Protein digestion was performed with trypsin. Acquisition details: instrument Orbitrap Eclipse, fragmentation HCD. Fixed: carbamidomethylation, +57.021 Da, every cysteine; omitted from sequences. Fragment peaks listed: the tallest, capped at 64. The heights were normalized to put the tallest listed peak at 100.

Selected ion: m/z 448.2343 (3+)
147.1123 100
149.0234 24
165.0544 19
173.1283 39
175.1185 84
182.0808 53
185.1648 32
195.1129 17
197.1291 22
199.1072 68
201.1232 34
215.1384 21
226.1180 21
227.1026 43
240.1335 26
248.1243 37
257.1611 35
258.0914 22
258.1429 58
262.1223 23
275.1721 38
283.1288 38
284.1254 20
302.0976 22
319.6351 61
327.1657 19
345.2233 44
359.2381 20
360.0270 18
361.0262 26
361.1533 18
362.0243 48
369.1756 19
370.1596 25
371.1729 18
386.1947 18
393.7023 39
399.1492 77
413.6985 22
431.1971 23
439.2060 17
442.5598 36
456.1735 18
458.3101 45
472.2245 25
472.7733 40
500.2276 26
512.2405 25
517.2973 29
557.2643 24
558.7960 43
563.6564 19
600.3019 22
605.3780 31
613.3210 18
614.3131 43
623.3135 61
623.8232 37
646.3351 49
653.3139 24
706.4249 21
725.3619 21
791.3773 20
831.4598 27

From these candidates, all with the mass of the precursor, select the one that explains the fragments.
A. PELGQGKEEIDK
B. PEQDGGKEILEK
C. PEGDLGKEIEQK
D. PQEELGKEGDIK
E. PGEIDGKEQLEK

Answer: C
Compare the matched b and y ions: 4 for A, 4 for B, 13 for C, 3 for D and 8 for E.

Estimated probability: 99%
Peak labels: 147.1123 = y_1, 399.1492 = b_4, 199.1072 = a_2, 623.3135 = y_11(2+), 258.1429 = y_2-NH3, 646.3351 = y_5, 227.1026 = b_2, 558.7960 = y_10(2+), 614.3131 = y_11-H2O(2+), 472.7733 = y_8(2+), 275.1721 = y_2, 442.5598 = precursor-NH3(3+), 257.1611 = y_2-H2O, 517.2973 = y_4, 831.4598 = y_7, 512.2405 = b_5, 302.0976 = int EGD, 413.6985 = b_8(2+), 284.1254 = b_3